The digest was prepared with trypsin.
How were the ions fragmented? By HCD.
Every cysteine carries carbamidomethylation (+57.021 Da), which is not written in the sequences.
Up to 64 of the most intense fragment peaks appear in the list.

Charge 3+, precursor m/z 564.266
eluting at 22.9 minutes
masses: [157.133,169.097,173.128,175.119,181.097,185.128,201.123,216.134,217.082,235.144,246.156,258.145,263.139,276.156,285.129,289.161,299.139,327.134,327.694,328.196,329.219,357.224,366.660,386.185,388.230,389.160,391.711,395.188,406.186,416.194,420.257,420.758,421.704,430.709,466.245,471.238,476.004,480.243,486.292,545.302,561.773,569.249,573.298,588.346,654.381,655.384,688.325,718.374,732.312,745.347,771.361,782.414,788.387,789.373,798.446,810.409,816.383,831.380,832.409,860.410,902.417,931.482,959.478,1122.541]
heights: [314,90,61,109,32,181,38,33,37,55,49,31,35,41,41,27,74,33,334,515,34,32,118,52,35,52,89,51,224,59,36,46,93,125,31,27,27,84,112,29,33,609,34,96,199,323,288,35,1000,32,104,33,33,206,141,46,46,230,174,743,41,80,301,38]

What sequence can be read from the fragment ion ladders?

For precursor m/z 564.266 and charge 3+: neutral mass 1689.776 Da.

Beginning at water plus a proton (19.018), read the y ions from the C-terminus:
y1 175.119: +156.101 = R
y2 246.156: +71.037 = A
y3 406.186: +160.030 = C(+57.02)
y4 569.249: +163.063 = Y
y5 732.312: +163.063 = Y
y6 831.380: +99.068 = V
y7 902.417: +71.037 = A
The whole peptide (MH+) lies 788.37 above the last y ion, matching a gap, not read here

Series: b; read from: N-terminus; start: a proton (1.007):
b2 201.123: +200.116 = perhaps L/I + S, or T + V (order unknown)
b3 357.224: +156.101 = R
b5 573.298: +216.074 = perhaps D + T, or E + S (order unknown)
b6 688.325: +115.027 = D
b7 789.373: +101.048 = T
b8 860.410: +71.037 = A
b9 959.478: +99.068 = V
b10 1122.541: +163.063 = Y

Sequence with mass gaps: [200.116]R[216.074]DTAVYYCAR.

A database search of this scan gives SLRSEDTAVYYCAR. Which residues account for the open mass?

200.116: SL, 200.116 by calculation
216.074: SE, 216.075 by calculation
Its calculated mass is 1689.778 Da, and the precursor gives 1689.776.

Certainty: firm
Fragment matches:
- 175.119: y(1)
- 246.156: y(2)
- 406.186: y(3)
- 569.249: y(4)
- 285.129: y(4)^2
- 732.312: y(5)
- 366.660: y(5)^2
- 831.380: y(6)
- 416.194: y(6)^2
- 902.417: y(7)
- 201.123: b(2)
- 357.224: b(3)
- 573.298: b(5)
- 688.325: b(6)
- 789.373: b(7)
- 395.188: b(7)^2
- 860.410: b(8)
- 430.709: b(8)^2
- 959.478: b(9)
- 480.243: b(9)^2
- 1122.541: b(10)
- 561.773: b(10)^2
- 389.160: y(3)-17
- 771.361: b(7)-18
- 386.185: b(7)-18^2
- 421.704: b(8)-18^2
- 471.238: b(9)-18^2
- 173.128: a(2)
- 545.302: a(5)
- 931.482: a(9)
- 217.082: int(SE)
- 235.144: int(VY-28)
- 263.139: int(VY)
- 299.139: int(YY-28)
- 327.134: int(YY)